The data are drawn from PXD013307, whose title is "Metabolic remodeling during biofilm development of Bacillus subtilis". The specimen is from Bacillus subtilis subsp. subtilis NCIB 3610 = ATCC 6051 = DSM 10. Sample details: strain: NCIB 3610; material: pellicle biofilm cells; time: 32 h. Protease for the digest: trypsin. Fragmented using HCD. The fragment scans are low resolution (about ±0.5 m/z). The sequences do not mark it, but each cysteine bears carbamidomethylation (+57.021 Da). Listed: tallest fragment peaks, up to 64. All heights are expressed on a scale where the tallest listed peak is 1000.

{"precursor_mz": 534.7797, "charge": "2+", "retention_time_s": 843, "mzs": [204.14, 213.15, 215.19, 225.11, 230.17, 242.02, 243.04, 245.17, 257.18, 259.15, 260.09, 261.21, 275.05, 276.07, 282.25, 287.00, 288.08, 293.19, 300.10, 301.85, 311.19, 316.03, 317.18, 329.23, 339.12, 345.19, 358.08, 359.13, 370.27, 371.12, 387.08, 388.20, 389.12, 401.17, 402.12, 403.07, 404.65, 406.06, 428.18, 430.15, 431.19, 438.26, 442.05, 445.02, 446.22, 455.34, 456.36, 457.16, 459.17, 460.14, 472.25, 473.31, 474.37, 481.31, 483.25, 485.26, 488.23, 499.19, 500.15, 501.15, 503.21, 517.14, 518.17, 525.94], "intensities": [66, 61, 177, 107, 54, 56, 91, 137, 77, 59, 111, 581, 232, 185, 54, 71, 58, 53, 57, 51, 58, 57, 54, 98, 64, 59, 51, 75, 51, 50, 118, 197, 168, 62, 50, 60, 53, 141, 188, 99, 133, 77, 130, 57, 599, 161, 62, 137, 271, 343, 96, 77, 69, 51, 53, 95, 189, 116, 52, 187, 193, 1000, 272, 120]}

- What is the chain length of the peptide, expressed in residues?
  8 residues long.

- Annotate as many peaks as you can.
  517.14 [b4], 518.17 [b4 iso1], 275.05 [y2], 389.12 [b3 or y3], 525.94 [parent-H2O 2+], 499.19 [b4-H2O], 260.09 [b2], 243.04 [b2-NH3], 242.02 [b2-H2O]

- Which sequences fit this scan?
  MKEQYNKK (good, 85%)